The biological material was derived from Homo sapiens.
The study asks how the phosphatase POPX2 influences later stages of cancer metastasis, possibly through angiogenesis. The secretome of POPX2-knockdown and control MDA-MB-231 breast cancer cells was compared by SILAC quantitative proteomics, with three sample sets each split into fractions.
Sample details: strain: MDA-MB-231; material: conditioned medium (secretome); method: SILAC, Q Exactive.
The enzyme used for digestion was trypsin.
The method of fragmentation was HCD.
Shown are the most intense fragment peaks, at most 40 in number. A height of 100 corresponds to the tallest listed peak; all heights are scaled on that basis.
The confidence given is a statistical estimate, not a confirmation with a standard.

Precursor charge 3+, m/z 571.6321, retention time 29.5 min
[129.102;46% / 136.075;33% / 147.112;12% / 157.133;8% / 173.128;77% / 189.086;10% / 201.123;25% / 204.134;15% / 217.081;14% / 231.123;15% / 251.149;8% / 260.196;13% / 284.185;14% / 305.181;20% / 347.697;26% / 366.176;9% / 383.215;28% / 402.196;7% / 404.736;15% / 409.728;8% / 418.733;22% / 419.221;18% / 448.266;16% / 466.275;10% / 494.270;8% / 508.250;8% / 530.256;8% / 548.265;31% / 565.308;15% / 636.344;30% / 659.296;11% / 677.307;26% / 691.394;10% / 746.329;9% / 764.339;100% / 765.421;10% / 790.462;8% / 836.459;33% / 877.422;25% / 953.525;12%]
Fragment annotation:
147.112 y(1)+
204.134 y(2)+
305.181 y(3)+
419.221 y(4)+
548.265 y(5)+
677.307 y(6)+
764.339 y(7)+
877.422 y(8)+
201.123 b(2)+
466.275 b(4)+
347.697 b(6)++
765.421 b(7)+
383.215 b(7)++
836.459 b(8)+
418.733 b(8)++
129.102 y(1)-H2O+
402.196 y(4)-NH3+
530.256 y(5)-H2O+
659.296 y(6)-H2O+
746.329 y(7)-H2O+
448.266 b(4)-H2O+
409.728 b(8)-H2O++
173.128 a(2)+
189.086 int(SE-CO)
217.081 int(SE)
251.149 int(HI)
366.176 int(HID)
494.270 int(KHID)
Best match: TVKHIDAALSEENTGK
Assignment confidence: 0.99
Could also be: none
PTMs: none
Molecular formula: C72H121N21O27
Monoisotopic mass: 1711.8741 Da
Share of listed intensity explained: 78%
From protein: Interstitial collagenase (MMP1, P03956)
Location: 373-388
Species: Homo sapiens